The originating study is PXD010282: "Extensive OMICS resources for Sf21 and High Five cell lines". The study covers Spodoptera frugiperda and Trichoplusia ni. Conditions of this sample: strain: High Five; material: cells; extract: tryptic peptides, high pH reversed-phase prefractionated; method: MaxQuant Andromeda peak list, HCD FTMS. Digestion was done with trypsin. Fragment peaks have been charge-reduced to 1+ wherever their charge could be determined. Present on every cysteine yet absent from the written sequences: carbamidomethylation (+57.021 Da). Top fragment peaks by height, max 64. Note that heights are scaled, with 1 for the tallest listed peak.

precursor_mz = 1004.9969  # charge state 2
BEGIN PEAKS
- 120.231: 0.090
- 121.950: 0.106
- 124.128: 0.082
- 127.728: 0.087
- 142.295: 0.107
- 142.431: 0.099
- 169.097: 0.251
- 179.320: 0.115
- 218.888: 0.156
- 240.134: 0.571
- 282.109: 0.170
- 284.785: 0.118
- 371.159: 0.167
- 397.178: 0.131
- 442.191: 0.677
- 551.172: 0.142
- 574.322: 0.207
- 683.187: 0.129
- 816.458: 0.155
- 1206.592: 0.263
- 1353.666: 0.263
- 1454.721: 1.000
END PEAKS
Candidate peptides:
  DSPAAITFFQDIELNEAK	fairly confident, 90%
Modified residues: none | Elemental formula: C90H137N21O31 | Theoretical neutral mass: 2007.9789 Da | Backbone bonds with an ion: 7 of 17 | From protein: Sorting nexin-20 (LOC113493324, A0A7E5VFI4) | Residues: 108-125 | Species: Trichoplusia ni | Precursor neutral mass: 2007.979 Da | Order not fixed by the main ion series: D1-A4, F9-D11, I12-E13, L14-K18
What each peak is:
1454.721	y12
442.191	b5
240.134	int(PAA)
1206.592	y10
1353.666	y11
169.097	int(PA)
574.322	y5
282.109	b3-H2O
371.159	b4
816.458	y7